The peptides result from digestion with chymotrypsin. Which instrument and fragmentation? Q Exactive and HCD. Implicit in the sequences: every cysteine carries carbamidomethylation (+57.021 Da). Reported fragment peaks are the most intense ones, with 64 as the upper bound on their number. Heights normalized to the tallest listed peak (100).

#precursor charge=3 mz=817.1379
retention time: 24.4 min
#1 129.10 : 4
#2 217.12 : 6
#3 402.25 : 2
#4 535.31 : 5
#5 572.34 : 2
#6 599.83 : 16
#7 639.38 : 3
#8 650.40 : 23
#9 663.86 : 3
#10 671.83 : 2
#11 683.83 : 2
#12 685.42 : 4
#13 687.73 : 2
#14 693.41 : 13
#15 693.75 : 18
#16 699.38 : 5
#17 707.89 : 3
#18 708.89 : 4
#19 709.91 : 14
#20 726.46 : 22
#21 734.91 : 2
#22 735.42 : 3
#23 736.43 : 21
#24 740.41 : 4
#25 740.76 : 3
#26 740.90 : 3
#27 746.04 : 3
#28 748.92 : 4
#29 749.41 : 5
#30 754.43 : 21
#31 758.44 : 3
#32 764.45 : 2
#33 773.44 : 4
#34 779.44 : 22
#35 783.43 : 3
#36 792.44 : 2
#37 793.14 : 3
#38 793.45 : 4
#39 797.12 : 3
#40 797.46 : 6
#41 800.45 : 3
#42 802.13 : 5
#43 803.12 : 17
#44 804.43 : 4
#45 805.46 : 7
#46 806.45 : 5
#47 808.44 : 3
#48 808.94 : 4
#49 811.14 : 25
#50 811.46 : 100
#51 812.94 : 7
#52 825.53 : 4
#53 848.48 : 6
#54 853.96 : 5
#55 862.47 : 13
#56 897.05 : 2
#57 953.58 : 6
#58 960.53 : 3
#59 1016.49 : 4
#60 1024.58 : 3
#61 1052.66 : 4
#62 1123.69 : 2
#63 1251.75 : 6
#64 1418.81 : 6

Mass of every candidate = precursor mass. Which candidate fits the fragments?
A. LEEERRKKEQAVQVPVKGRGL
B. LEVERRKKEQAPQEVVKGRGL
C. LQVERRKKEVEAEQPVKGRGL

A
Matched b and y fragment ions: 17 for A, 4 for B and 5 for C.

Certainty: very strong, 99%
Identified fragments: y4 = 402.25 | y7 +PVK = 726.46 | y8 +V = 825.53 | y9 +Q = 953.58 | y10 +V = 1052.66 | y11 +A = 1123.69 | y12 +Q = 1251.75 | y16²⁺ = 897.05 | y18³⁺ +ER = 693.41 | y19³⁺ +E = 736.43 | y20³⁺ +E = 779.44 | b8²⁺ = 535.31 | b9²⁺ +E = 599.83 | b10²⁺ +Q = 663.86 | b11²⁺ +A = 699.38 | b12²⁺ +V = 748.92 | b13²⁺ +Q = 812.94 | b14²⁺ +V = 862.47 | b16²⁺ +PV = 960.53 | b17²⁺ +K = 1024.58 | b12-NH3²⁺ = 740.41 | b13-NH3²⁺ = 804.43 | b14-NH3²⁺ = 853.96 | precursor-H2O³⁺ = 811.14 | precursor-NH3³⁺ = 811.46 | y18³⁺ iso1 = 693.75 | b12²⁺ iso1 = 749.41